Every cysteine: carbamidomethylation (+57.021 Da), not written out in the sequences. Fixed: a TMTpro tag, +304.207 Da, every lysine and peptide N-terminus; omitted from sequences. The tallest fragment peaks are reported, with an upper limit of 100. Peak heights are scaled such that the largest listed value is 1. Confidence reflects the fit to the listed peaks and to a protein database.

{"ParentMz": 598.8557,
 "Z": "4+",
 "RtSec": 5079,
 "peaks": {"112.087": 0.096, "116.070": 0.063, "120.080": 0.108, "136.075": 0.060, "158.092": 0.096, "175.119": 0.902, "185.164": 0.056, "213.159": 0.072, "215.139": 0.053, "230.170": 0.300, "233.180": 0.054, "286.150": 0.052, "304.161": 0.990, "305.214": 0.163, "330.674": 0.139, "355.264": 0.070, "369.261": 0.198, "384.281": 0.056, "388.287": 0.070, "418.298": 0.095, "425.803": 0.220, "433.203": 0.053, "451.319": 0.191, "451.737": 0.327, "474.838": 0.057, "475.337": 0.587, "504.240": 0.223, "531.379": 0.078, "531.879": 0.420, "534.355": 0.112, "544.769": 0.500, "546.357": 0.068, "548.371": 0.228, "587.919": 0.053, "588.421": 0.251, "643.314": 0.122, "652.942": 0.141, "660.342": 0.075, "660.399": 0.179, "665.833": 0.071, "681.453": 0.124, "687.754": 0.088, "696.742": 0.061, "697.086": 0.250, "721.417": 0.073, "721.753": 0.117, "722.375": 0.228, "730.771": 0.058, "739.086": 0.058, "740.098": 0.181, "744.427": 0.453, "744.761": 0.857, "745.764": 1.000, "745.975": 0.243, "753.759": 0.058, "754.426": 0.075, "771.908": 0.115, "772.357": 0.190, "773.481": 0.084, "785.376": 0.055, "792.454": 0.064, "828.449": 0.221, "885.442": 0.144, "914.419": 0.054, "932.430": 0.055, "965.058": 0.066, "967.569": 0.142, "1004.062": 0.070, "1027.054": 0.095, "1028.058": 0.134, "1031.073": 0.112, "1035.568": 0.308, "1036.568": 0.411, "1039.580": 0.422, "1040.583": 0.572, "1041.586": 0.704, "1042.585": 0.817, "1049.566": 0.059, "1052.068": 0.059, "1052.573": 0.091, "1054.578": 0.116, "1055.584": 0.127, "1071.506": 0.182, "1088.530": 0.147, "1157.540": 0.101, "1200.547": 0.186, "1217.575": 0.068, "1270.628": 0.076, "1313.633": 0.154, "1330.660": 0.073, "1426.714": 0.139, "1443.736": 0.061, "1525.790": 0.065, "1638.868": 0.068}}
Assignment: KLVILEGELERAEER
Posterior probability: 99%
Modifications: only the fixed ones | Molecular formula: C93[13C]14H184N24[15N]4O32 | Mass error: -1.9 ppm | Share of listed intensity explained: 47% | Bonds covered: 13 of 14 | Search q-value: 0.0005 | Source protein: Tropomyosin alpha-4 chain (TPM4, P67936) | Species: Homo sapiens | Neutral mass: 2391.394 Da
Explained peaks: 304.161 -> y(2) | 175.119 -> y(1) | 475.337 -> b(3) 2+ | 544.769 -> y(9) 2+ | 531.879 -> b(4) 2+ | 451.737 -> y(7) 2+ | 588.421 -> b(5) 2+ | 697.086 -> b(13) 3+ | 745.975 -> b(8) 2+ | 722.375 -> y(12) 2+ | 504.240 -> y(4) | 828.449 -> y(14) 2+ | 425.803 -> b(2) 2+ | 369.261 -> b(1) 2+ | 772.357 -> y(6)-NH3 | 1200.547 -> y(10)-NH3 | 1071.506 -> y(9)-NH3 | 740.098 -> b(14) 3+ | 305.214 -> tag ion | 1313.633 -> y(11)-NH3 | 1088.530 -> y(9) | 885.442 -> y(7)-NH3 | 652.942 -> b(6) 2+ | 330.674 -> y(5) 2+ | 1426.714 -> y(12)-NH3 | 681.453 -> b(7) 2+ | 643.314 -> y(5)-NH3 | 771.908 -> y(13) 2+ | 112.087 -> imm R-NH3 | 158.092 -> y(1)-NH3 | 660.342 -> y(5) | 1330.660 -> y(11) | 213.159 -> int(LV) | 665.833 -> y(11) 2+ | 1217.575 -> y(10) | 1638.868 -> y(14)-NH3 | 1525.790 -> y(13)-NH3 | 1443.736 -> y(12) | 185.164 -> int(LV-CO) | 433.203 -> y(3) | 286.150 -> y(2)-H2O

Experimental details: Sampled organism(s): Homo sapiens. Digested with trypsin. Instrument = Orbitrap Exploris 480; fragmentation = HCD.